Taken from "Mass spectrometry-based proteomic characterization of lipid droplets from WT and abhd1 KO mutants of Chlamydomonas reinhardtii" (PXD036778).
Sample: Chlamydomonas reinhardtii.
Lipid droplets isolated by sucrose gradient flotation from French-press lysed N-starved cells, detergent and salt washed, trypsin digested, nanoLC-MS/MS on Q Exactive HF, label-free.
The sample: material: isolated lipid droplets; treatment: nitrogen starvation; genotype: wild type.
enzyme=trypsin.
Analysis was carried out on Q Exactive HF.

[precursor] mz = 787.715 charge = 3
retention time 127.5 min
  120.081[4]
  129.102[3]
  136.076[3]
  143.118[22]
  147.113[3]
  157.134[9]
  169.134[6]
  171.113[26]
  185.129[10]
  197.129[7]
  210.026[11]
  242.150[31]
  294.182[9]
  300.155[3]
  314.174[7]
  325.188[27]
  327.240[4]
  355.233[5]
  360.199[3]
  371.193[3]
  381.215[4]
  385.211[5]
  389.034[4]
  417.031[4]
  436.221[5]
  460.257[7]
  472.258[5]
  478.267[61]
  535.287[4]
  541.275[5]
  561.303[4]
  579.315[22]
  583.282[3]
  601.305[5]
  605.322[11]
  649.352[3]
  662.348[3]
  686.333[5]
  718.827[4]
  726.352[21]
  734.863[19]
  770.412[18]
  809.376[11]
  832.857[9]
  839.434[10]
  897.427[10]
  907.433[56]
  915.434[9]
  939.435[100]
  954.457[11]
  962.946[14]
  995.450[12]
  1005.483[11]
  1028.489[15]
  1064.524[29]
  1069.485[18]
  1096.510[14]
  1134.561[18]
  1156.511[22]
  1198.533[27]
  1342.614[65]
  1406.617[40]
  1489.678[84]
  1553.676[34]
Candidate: no reliable match